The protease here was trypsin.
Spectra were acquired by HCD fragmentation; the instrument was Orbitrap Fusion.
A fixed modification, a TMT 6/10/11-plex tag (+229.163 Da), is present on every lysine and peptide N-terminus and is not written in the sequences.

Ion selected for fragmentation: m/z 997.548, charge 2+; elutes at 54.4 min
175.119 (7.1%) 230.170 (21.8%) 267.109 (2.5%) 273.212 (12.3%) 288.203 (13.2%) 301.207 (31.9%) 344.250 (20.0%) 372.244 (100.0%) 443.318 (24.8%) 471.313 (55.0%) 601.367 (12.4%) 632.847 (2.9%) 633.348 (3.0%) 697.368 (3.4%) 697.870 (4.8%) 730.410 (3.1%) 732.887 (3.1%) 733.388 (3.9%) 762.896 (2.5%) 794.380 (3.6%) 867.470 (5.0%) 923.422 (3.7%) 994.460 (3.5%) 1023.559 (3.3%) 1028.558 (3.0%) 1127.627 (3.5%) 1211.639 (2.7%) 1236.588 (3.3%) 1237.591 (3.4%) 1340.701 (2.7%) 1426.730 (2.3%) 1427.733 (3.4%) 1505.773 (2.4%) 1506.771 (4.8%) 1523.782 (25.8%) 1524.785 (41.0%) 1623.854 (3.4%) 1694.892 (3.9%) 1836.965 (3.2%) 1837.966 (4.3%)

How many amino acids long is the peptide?
18 residues.

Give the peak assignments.
175.119: y1+ +R; 288.203: y2+ +L; 601.367: y5+ +ALE; 730.410: y6+ +E; 867.470: y7+ +H; 1023.559: y9+ +GV; 1211.639: y11+ +ST; 1426.730: y14+ +SGA; 1523.782: y15+ +P; 301.207: b1+ +A; 372.244: b2+ +A; 471.313: b3+ +V; 1028.558: b10+; 1127.627: b11+ +V; 632.847: b12++ +H; 697.368: b13++ +E; 732.887: b14++ +A; 1505.773: y15-H2O+; 273.212: a1+; 344.250: a2+; 443.318: a3+; 267.109: internal-HE; 230.170: cleaved tag; 633.348: b12++ isotope; 697.870: b13++ isotope; 733.388: b14++ isotope; 1427.733: y14+ isotope; 1524.785: y15+ isotope

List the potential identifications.
AAVPSGASTGVHEALELR (confidence 99%)

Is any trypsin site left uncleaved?
None.

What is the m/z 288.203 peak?
The ion observed at m/z 288.203 is y2+. It represents the last 2 residues (LR), charge 1+.

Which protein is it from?
Enolase (Eno, P15007), residues 100 to 117.

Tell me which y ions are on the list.
y1, y2, y5, y6, y7, y9, y11, y14 and y15.